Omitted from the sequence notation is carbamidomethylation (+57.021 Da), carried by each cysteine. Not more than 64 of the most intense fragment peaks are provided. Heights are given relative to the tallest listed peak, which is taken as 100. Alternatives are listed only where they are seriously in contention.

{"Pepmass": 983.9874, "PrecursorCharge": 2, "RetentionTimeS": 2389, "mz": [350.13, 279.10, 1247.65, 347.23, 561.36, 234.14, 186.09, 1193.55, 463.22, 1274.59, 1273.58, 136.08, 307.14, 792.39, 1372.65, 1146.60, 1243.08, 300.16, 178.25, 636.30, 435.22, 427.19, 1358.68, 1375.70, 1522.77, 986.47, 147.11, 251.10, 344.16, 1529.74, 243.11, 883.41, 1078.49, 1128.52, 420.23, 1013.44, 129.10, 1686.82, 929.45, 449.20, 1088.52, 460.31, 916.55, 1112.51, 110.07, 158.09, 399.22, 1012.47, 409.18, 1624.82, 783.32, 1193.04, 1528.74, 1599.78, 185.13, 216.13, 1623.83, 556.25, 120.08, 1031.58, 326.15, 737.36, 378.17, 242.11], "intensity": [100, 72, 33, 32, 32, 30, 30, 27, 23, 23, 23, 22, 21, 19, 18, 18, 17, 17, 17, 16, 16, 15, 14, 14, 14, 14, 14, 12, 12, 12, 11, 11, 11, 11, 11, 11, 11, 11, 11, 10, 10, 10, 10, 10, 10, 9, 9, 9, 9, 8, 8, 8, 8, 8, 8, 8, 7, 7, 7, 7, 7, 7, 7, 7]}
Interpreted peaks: {"1247.65": "y11", "347.23": "y3", "561.36": "y5", "234.14": "y2", "186.09": "b2", "1146.60": "y10", "427.19": "b5-H2O", "1358.68": "y12-NH3", "1375.70": "y12", "1522.77": "y13", "147.11": "y1", "344.16": "b4", "243.11": "b3", "129.10": "y1-H2O", "460.31": "y4", "916.55": "y8", "158.09": "a2", "1624.82": "y14 isotope", "216.13": "y2-H2O", "1623.83": "y14", "120.08": "Imm-F", "1031.58": "y9", "326.15": "b4-H2O"}
Peptide candidates:
  NAGTTFQTDDNQITIISK (prob. 0.99)
Modified residues: none
Molecular formula: C83H135N23O32
Calculated monoisotopic mass: 1965.9643 Da
Matched intensity: 34%
Cleavages seen: 14 of 17
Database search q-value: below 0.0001
Protein match: Coenzyme A biosynthesis bifunctional protein CoaBC (coaBC, A0A424ZAJ4)
Species: Prevotella intermedia
Order not fixed by the main ion series: N1-A2, N11-I13
Apparently also in the isolation window: YDALVMVDESHSAGVVGETGHGVSELCK, 3+, precursor 982.79. Ions: b2 279.10, y2 307.14, b3 350.13, y3 420.23, b4 463.22, y5 636.30, b7 792.39, y8 929.45, y9 986.47, y12 1273.58, y13 1372.65, y15 1528.74, y16 1599.78, y17 1686.82

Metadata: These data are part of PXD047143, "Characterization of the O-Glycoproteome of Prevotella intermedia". Sample species: Prevotella intermedia ATCC 25611 = DSM 20706. Sample details: strain: ATCC 25611. The sample was digested using trypsin. Instrument of acquisition: Orbitrap Fusion Lumos.